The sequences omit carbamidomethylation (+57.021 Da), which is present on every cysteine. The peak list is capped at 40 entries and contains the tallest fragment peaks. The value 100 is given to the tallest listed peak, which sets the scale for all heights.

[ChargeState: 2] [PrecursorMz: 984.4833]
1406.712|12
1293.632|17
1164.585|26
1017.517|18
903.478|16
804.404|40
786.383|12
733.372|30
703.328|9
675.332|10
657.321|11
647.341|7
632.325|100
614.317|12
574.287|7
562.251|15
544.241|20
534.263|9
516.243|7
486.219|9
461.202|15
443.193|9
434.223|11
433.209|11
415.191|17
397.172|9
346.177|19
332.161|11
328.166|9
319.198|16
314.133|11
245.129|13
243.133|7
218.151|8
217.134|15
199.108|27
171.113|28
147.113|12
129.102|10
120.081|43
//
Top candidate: TPFSELEFNVATPTDTAK
ID confidence: 99%
Alternative assignments: n/a
Mods: none; Theoretical neutral mass: 1966.9524 Da; Bonds covered: 15 of 17; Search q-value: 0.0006; Order taken from the database: T1-P2, P13-T14
Ion assignments:
m/z 120.08: immonium F
m/z 129.10: y1-H2O
m/z 147.11: y1
m/z 171.11: a2
m/z 199.11: b2
m/z 217.13: int(PF-CO)
m/z 218.15: y2
m/z 243.13: int(EL)
m/z 245.13: int(PF)
m/z 314.13: int(PTD)
m/z 319.20: y3
m/z 328.17: b3-H2O
m/z 332.16: int(PFS)
m/z 346.18: b3
m/z 433.21: b4
m/z 434.22: y4
m/z 461.20: int(PFSE)
m/z 486.22: int(PTDTA)
m/z 544.24: b5-H2O
m/z 562.25: b5
m/z 574.29: y11-NH3^2
m/z 614.32: y6-H2O
m/z 632.33: y6
m/z 647.34: a6
m/z 657.32: b6-H2O
m/z 675.33: b6
m/z 703.33: int(PFSELE)
m/z 733.37: y7
m/z 804.40: y8
m/z 903.48: y9
m/z 1017.52: y10
m/z 1164.59: y11
m/z 1293.63: y12
m/z 1406.71: y13

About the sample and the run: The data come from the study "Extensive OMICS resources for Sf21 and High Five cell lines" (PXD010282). Species listed for the study: Spodoptera frugiperda and Trichoplusia ni. The sample: strain: Sf21; material: cells; extract: tryptic peptides, high pH reversed-phase prefractionated; method: MaxQuant Andromeda peak list, HCD FTMS. The protein sample was treated with trypsin for digestion. Fragment peaks have been charge-reduced to 1+ wherever their charge could be determined.